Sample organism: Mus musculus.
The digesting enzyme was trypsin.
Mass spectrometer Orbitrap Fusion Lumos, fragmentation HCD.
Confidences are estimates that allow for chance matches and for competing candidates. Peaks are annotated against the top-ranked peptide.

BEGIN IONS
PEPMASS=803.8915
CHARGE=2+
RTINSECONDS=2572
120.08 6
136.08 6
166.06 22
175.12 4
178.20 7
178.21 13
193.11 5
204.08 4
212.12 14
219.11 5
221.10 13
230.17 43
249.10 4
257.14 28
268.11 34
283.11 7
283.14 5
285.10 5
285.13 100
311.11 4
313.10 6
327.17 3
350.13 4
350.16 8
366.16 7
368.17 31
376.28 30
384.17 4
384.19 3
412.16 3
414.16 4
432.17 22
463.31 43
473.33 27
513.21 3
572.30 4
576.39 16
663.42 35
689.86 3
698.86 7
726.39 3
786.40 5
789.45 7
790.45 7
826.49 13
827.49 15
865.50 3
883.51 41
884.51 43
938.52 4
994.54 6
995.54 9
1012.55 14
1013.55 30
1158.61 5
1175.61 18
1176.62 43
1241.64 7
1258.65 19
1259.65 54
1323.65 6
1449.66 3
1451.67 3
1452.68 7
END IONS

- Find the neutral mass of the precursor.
  By the relation M = (m/z − 1.00728) × 2, M is 1605.768 Da.

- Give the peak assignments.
  F immonium at 120.08, Y immonium at 136.08, tag ion at 230.17, a2 at 257.14, internal M(ox)Y-CO at 283.11, internal HM(ox) at 285.10, b2 at 285.13, internal M(ox)Y at 311.11, internal YEG at 350.13, b3-CH4SO at 368.17, y1 at 376.28, b3-H2O at 414.16, b3 at 432.17, y2 at 463.31, y3 at 576.39, y4 at 663.42, y5 at 826.49, y6-H2O at 865.50, y6 at 883.51, y6 iso1 at 884.51, y7-H2O at 994.54, y7 at 1012.55, y8 at 1175.61, y9-CH4SO at 1258.65

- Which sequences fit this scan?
    FHM(ox)YEGYSLSK(tmt) (prob. 99%)

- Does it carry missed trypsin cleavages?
  None present.

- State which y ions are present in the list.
  y1, y2, y3, y4, y5, y6, y7 and y8.